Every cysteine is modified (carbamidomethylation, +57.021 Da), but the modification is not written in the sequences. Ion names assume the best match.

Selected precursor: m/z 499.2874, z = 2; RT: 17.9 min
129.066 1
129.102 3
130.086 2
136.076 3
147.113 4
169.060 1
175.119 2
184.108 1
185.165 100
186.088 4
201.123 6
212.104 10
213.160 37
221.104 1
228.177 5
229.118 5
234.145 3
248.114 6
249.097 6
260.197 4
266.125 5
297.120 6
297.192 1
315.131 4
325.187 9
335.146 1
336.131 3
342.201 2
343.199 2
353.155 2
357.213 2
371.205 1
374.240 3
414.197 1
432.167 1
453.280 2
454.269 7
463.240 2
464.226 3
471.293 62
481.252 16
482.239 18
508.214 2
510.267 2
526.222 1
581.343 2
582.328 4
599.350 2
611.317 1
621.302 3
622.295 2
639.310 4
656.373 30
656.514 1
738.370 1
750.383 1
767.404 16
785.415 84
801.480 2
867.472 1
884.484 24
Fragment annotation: 147.113 = y1 +K, 260.197 = y2 +L, 374.240 = y3 +N, 471.293 = y4 +P, 599.350 = y5 +Q, 656.373 = y6 +G, 785.415 = y7 +E, 884.484 = y8 +V, 213.160 = b2 +IV, 342.201 = b3 +E, 129.102 = y1-H2O, 130.086 = y1-NH3, 357.213 = y3-NH3, 453.280 = y4-H2O, 454.269 = y4-NH3, 582.328 = y5-NH3, 767.404 = y7-H2O, 185.165 = a2, 184.108 = int PN-CO, 186.088 = int GQ, 201.123 = int VE-CO, 212.104 = int PN, 229.118 = int VE, 297.120 = int EGQ-H2O, 315.131 = int EGQ, 325.187 = int PNL, 414.197 = int VEGQ
Possible sequences:
1) IVEGQPNLK | 99%
Molecular formula: C44H76N12O14; Theoretical neutral mass: 996.5604 Da; Error: -0.1 ppm; Matched intensity: 80%; Source protein: Polymeric immunoglobulin receptor (PIGR, A0A9L0T780); Organism: Equus caballus; Measured neutral mass: 996.560 Da

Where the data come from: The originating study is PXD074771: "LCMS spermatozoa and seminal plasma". The sample comes from Equus caballus. Experimental condition: material: seminal plasma. Proteins were subjected to digestion with trypsin. The instrument was Q Exactive HF, and the fragmentation method was HCD.